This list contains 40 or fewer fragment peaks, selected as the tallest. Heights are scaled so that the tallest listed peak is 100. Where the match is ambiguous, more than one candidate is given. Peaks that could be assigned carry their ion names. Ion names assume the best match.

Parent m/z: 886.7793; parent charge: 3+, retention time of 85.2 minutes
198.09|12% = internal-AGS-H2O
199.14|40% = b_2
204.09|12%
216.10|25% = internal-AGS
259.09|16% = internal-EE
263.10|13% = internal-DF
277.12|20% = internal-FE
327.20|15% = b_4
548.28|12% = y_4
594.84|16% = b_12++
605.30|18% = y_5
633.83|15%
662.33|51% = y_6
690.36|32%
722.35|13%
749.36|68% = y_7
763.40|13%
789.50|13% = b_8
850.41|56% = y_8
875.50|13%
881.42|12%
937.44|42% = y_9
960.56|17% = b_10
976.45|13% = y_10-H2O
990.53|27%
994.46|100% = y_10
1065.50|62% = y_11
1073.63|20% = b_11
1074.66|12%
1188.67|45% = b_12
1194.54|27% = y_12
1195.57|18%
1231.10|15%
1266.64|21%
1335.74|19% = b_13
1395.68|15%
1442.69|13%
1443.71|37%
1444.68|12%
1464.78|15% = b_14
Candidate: VVAGVLHLGNIDFEEAGSTSGGC[+71.0371]NLK
Posterior probability: 0.99
Could also be: -
Modified residues: propionamide on C23
Calculated mass: 2657.3119 Da
Cleavages seen: 16 of 25
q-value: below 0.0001
Organism: Bos taurus
Precursor neutral mass: 2657.316 Da
Stretches of unproven order: A3-G4, V5-L8, G9-N10, C23-K26

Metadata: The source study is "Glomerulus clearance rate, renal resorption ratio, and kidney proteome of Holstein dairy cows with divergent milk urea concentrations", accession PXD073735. This one is from Bos taurus. Recorded for this sample: strain: German Holstein; material: kidney cortex and medulla; medium: total mixed ration, 15% crude protein. Proteolysis was carried out with trypsin. Measured on Q Exactive HF.